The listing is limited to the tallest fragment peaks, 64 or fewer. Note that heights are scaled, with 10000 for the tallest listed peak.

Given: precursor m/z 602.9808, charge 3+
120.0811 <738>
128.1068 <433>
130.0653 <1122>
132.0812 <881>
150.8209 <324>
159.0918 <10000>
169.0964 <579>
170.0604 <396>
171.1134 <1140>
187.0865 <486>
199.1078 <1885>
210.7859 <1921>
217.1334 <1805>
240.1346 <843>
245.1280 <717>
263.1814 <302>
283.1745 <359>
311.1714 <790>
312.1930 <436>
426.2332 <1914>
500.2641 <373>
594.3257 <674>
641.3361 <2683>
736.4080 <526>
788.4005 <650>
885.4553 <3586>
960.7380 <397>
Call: [Delta:H(2)C(2)]-TALNPAAAWPFPTGNRP [strong, 85%]; other [very weak, 15%]
Modified residues: an acetaldehyde adduct on the N-terminus | Error: -0.4 ppm | Matched intensity: 81% | Backbone bonds with an ion: 8 of 16 | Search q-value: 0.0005 | Species: Cupriavidus necator | Precursor neutral mass: 1805.921 Da | Order not fixed by the main ion series: T1-A2, P5-A6, P12-P17
Ions assigned:
120.0811 <738> = imm F
128.1068 <433> = unassigned
130.0653 <1122> = unassigned
132.0812 <881> = unassigned
150.8209 <324> = unassigned
159.0918 <10000> = imm W
169.0964 <579> = PA internal
170.0604 <396> = unassigned
171.1134 <1140> = a2
187.0865 <486> = unassigned
199.1078 <1885> = b2
210.7859 <1921> = unassigned
217.1334 <1805> = PF-CO internal
240.1346 <843> = PAA internal
245.1280 <717> = PF internal
263.1814 <302> = unassigned
283.1745 <359> = unassigned
311.1714 <790> = PAAA internal
312.1930 <436> = b3
426.2332 <1914> = b4
500.2641 <373> = unassigned
594.3257 <674> = b6
641.3361 <2683> = y6
736.4080 <526> = b8
788.4005 <650> = y7
885.4553 <3586> = y8
960.7380 <397> = unassigned

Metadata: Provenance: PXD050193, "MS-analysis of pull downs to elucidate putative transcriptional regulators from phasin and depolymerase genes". The sample was taken from Cupriavidus necator H16. The sample: strain: Re2058/pCB113 (derived from H16); material: promoter pull-down eluate from crude protein extract; medium: mineral salts medium with canola oil and urea; treatment: promoter DNA pull-down. The protein sample was treated with trypsin for digestion. Instrument | Q Exactive HF. Charge deconvolution was applied to those fragments whose charge was readable.